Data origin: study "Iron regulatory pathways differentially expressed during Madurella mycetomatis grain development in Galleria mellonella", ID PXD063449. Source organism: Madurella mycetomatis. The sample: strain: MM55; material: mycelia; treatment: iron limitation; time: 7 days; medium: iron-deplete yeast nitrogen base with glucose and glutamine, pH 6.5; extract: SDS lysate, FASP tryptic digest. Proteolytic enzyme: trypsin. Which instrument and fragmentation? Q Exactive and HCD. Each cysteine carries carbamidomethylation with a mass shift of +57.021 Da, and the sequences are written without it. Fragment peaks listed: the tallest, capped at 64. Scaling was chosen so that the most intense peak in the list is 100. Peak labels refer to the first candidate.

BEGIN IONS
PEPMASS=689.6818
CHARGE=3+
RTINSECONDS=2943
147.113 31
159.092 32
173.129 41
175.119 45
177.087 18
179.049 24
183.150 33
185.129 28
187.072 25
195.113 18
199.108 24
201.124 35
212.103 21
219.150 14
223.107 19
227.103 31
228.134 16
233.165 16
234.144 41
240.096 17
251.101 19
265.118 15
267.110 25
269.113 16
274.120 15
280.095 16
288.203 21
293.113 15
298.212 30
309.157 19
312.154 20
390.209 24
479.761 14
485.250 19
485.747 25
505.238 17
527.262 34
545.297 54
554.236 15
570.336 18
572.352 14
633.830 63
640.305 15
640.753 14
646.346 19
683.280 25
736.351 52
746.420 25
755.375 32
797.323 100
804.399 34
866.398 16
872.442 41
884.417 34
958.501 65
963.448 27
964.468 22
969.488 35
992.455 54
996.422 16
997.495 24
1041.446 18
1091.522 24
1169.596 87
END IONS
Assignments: 147.113 y1 +K; 234.144 y2 +S; 545.297 y5 +PVD; 646.346 y6 +T; 872.442 y8 +PE; 969.488 y9 +P; 485.250 y9++; 390.209 b3 +FIE; 527.262 b4 +H; 755.375 b6 +ID; 884.417 b7 +E; 997.495 b8 +L; 866.398 b7-H2O; 233.165 a2; 312.154 internal-PVD
Peptide call: FIEHIDELTPPETPVDSK, 99%
Formula: C93H143N21O32 | Calculated monoisotopic mass: 2066.0208 Da | Intensity explained: 24% | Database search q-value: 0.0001 | From protein: Delta(24(24(1)))-sterol reductase (MMYC01_209116, A0A175VRC1) | Position in protein: 63-80 | Organism: Madurella mycetomatis | Neutral mass: 2066.024 Da